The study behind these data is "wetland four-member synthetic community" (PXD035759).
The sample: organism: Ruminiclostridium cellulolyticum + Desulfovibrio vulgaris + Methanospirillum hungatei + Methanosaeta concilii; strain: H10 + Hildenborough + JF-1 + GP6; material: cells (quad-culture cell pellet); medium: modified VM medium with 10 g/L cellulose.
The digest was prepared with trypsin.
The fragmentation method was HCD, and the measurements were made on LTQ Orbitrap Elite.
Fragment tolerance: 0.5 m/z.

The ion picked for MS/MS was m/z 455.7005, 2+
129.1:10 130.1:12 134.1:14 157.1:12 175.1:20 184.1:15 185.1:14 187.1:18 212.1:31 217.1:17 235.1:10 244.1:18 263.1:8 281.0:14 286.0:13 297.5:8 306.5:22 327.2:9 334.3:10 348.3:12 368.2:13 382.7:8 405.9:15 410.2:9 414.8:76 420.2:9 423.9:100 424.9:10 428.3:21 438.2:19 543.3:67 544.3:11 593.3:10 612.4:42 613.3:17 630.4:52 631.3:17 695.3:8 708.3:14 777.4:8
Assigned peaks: 129.1 (a1), 134.1 (y1), 263.1 (y2-18), 281.0 (y2), 327.2 (b3), 368.2 (y3), 410.2 (b4-18), 428.3 (b4), 543.3 (b5), 544.3 (b5 M+1), 612.4 (b6-18), 630.4 (b6), 631.3 (b6 M+1), 777.4 (b7)
Peptide: RGLTDSM[+15.9949]D
Confidence in the match: 0.99
Lower-ranked matches: -
Mods: oxidation on M7
Monoisotopic mass: 909.3862 Da
Precursor error: +0.3 ppm
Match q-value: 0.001
Source protein: Phage tail region protein (Ccel_1502, B8I228)
Residues: 67-74
Precursor neutral mass: 909.386 Da